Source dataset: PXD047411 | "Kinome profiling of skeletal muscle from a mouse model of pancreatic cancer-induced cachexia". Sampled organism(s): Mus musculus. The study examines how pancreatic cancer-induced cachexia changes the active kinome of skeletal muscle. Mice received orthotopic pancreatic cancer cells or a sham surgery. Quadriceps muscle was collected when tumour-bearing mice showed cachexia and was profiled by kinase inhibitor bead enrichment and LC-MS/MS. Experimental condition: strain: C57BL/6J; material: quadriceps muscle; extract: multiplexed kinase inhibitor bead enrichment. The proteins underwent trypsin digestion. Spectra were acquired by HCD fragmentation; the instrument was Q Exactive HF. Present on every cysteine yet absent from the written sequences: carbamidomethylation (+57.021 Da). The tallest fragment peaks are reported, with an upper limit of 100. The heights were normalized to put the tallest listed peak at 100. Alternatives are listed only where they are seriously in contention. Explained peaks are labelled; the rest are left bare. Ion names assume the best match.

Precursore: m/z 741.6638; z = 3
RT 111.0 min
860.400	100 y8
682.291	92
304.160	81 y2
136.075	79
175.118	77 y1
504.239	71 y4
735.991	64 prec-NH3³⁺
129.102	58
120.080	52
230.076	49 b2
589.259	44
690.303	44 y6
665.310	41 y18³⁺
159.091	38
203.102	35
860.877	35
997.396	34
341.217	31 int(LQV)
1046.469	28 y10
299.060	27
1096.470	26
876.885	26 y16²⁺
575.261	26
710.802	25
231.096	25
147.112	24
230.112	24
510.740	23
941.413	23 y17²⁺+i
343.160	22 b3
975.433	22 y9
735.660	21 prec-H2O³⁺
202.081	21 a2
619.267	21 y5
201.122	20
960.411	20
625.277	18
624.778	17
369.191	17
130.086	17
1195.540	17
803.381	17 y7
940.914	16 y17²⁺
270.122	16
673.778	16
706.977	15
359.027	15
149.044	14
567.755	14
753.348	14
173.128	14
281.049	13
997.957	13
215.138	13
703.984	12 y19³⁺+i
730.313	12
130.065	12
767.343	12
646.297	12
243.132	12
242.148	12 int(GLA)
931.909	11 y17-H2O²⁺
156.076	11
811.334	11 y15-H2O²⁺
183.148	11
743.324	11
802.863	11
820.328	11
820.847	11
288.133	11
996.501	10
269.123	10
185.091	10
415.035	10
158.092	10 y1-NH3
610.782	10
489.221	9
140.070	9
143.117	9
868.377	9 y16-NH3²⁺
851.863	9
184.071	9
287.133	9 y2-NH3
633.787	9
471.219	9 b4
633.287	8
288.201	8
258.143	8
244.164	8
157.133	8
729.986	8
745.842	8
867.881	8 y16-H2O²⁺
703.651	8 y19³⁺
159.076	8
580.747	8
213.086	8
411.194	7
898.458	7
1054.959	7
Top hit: NDLQLQVQAEADGLADAEER, carrying a calcium ion in place of two protons (+37.947 Da) at an undetermined site 0.90
Source protein: Myosin-4 (Myh4, Q5SX39) | Position in protein: 889-908 | Organism: Mus musculus | Observed mass: 2221.970 Da